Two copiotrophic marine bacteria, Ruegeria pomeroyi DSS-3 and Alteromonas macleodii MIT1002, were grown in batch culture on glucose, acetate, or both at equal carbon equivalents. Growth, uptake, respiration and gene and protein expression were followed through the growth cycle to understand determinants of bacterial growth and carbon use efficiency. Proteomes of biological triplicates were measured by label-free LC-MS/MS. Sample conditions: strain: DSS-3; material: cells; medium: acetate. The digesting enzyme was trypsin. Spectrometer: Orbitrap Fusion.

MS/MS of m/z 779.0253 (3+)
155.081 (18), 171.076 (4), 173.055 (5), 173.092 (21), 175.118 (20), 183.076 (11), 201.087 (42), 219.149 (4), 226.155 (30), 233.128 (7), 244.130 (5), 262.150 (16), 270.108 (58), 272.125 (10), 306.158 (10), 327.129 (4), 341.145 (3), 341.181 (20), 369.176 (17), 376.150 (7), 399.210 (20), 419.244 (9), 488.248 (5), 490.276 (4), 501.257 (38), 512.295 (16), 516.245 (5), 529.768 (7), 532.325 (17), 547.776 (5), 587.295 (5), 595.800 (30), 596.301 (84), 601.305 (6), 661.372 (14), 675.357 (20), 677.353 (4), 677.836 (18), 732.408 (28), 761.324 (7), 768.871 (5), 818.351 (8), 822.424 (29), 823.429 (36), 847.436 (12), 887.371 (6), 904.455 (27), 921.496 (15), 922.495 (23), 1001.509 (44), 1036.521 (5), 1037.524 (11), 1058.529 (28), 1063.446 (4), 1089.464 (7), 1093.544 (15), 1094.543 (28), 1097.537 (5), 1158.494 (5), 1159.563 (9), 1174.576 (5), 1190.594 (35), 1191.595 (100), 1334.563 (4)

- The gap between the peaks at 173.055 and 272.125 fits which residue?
  It works out to 99.070, which fits valine (V) (residue mass 99.068).

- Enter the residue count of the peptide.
  22 residues in total.

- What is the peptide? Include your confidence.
    GDVPKPYDC[+57.0215]GSTGPGDAELLMR [99%]

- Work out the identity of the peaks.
  175.118	y1
306.158	y2
419.244	y3
532.325	y4
661.372	y5
732.408	y6
847.436	y7
904.455	y8
1001.509	y9
501.257	y9^2
1058.529	y10
529.768	y10^2
1159.563	y11
173.055	b2
272.125	b3
369.176	b4
1089.464	b10
1334.563	b13
1158.494	b11-H2O
244.130	a3
341.181	a4
270.108	internal PGD
327.129	internal GPGD
341.145	internal PGDA
376.150	internal PYD
761.324	internal PKPYDC[+57.0215]

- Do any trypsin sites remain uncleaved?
  Missed cleavages: none.

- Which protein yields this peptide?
  Glucose-6-phosphate 1-dehydrogenase (zwf-1, Q5LRS7, Ruegeria pomeroyi), residues 453 to 474.

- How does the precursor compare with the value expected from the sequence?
  From the calculated m/z, 779.0280, an error of -3.4 ppm follows.